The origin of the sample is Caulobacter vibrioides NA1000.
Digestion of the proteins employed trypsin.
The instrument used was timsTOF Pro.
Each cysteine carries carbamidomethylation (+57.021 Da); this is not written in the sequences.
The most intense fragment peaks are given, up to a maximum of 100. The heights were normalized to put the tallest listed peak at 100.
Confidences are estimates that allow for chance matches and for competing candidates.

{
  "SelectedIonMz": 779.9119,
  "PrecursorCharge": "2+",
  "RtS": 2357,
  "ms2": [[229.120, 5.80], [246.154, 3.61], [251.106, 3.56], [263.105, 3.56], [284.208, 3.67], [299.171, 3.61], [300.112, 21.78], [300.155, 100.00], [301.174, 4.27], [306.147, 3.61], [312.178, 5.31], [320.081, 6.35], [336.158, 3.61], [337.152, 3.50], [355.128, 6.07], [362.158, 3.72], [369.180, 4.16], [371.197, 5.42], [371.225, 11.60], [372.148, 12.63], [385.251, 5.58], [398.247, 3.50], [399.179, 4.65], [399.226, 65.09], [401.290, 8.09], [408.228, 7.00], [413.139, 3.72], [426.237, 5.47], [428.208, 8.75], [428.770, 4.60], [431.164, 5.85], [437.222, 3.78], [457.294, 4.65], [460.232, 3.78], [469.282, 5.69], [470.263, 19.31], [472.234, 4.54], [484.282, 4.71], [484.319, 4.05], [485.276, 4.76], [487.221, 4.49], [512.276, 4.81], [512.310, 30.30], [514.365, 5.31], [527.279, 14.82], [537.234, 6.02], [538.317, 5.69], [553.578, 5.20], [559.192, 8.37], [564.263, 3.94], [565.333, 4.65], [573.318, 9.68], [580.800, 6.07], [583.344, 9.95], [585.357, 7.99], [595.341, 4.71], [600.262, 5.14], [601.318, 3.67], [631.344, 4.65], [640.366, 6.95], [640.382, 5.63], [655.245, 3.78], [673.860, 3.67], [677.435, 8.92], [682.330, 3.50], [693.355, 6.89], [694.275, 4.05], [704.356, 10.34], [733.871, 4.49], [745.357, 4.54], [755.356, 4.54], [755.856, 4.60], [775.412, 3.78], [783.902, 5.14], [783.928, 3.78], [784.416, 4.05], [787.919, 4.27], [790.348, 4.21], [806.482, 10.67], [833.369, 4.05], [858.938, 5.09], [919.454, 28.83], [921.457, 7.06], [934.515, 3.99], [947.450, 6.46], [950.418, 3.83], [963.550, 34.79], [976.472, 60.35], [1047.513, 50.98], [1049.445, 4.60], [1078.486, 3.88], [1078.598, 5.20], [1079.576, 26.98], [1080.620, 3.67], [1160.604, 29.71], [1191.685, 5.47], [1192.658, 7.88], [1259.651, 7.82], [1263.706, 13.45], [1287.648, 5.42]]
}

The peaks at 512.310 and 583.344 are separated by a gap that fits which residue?
Delta = 71.034; match: alanine (A) (residue mass 71.037).

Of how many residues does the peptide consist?
Peptide length = 15 residues.

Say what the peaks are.
300.155 [b3]; 399.226 [b4]; 976.472 [y9]; 1047.513 [y10]; 512.310 [b5]; 1160.604 [y11]; 919.454 [y8]; 583.344 [b6]; 1259.651 [y12]; 408.228 [y3]; 640.366 [b7]; 693.355 [y6]; 580.800 [y11^2]; 229.120 [internal EV]; 565.333 [b6-H2O]; 460.232 [y8^2]

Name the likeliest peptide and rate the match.
N(deam)ALVIAGPEVDANFK
Confidence in the match: 0.98

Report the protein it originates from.
Large ribosomal subunit protein uL4 (rplD, B8H4D5), residues 150 to 164.

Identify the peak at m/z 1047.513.
The ion at m/z 1047.513 is y10, corresponding to the last 10 residues (AGPEVDANFK), charge 1+.

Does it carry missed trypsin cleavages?
The peptide contains none.

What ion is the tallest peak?
m/z 300.155 is labelled b3, which refers to the first 3 residues (NAL), charge 1+.